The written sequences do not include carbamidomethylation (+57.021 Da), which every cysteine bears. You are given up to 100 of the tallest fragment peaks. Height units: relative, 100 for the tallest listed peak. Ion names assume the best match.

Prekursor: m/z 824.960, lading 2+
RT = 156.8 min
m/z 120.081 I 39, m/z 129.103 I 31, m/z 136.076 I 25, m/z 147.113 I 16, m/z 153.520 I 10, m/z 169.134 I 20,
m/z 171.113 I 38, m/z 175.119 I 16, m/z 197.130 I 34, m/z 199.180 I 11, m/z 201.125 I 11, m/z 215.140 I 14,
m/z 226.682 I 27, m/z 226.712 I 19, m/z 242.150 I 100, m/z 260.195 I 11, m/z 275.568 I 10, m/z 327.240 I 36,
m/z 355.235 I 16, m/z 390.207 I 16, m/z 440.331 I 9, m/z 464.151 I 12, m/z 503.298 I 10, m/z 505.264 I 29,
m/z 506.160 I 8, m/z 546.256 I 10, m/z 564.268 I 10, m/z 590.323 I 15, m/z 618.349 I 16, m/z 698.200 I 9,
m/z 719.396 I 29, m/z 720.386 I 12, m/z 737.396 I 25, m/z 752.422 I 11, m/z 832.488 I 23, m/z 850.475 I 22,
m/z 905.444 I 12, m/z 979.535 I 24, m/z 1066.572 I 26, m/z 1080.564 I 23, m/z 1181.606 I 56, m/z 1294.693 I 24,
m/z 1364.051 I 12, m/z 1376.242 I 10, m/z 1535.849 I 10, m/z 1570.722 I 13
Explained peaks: 120.081 = immonium F, 129.103 = y1-H2O, 147.113 = y1, 171.113 = b2, 197.130 = internal IT-H2O, 201.125 = y2-NH3, 215.140 = internal IT, 242.150 = b3, 327.240 = a4, 355.235 = b4, 505.264 = y5, 618.349 = y6, 719.396 = y7, 832.488 = y8, 979.535 = y9, 1066.572 = y10, 1181.606 = y11, 1294.693 = y12, 1535.849 = y15
Candidate peptides:
  LGALLDSFITISEAAK	confident
Modifications: none
Chemical formula: C75H125N17O24
Matched intensity: 59%
Cleavages seen: 12 of 15
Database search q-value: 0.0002
From protein: Protein CUSTOS (CUSTOS, Q96C57)
Residues: 90-105
Observed mass: 1647.905 Da

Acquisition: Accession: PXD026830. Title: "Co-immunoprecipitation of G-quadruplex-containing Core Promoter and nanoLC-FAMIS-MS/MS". Organism of origin: Homo sapiens. The digest was prepared with trypsin. Precursors were fragmented using HCD; instrument: Orbitrap Exploris 480.